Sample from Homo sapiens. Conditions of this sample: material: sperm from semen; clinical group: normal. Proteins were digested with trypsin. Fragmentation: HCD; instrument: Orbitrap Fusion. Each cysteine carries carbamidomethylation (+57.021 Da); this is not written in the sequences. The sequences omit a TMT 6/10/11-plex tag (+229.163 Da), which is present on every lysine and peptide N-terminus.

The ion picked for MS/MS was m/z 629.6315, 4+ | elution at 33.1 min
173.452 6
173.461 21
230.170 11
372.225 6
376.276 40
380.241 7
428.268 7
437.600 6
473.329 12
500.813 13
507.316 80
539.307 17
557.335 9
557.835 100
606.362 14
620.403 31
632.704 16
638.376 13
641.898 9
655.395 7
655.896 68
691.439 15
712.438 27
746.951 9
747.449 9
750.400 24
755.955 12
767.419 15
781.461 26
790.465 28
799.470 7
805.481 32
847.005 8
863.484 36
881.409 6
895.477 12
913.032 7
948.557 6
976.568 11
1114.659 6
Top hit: KGDIQNPVLSSINAIMK, fairly confident
Chemical formula: C103[13C]12H198N25[15N]3O31S; Precursor mass error: +6.2 ppm; Share of listed intensity explained: 68%; Backbone bonds with an ion: 13 of 16; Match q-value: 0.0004; Source protein: Fibrous sheath-interacting protein 2 (FSIP2, Q5CZC0); Location: 5484-5500; Organism: Homo sapiens; Neutral mass: 2514.497 Da; Residues whose order the peaks leave open: K1-D3, I4-Q5
Labelled peaks:
173.452 6 n/a
173.461 21 n/a
230.170 11 intact tag
372.225 6 n/a
376.276 40 y1
380.241 7 b3^2+
428.268 7 b4-NH3^2+
437.600 6 n/a
473.329 12 n/a
500.813 13 b5^2+
507.316 80 y2
539.307 17 n/a
557.335 9 n/a
557.835 100 b6^2+
606.362 14 b7^2+
620.403 31 y3
632.704 16 n/a
638.376 13 n/a
641.898 9 n/a
655.395 7 n/a
655.896 68 b8^2+
691.439 15 y4
712.438 27 b9^2+
746.951 9 b10-H2O^2+
747.449 9 b10-H2O^2+ 13C
750.400 24 n/a
755.955 12 b10^2+
767.419 15 n/a
781.461 26 n/a
790.465 28 b11-H2O^2+
799.470 7 b11^2+
805.481 32 y5
847.005 8 b12-H2O^2+
863.484 36 n/a
881.409 6 n/a
895.477 12 n/a
913.032 7 b13^2+
948.557 6 b14^2+
976.568 11 n/a
1114.659 6 b6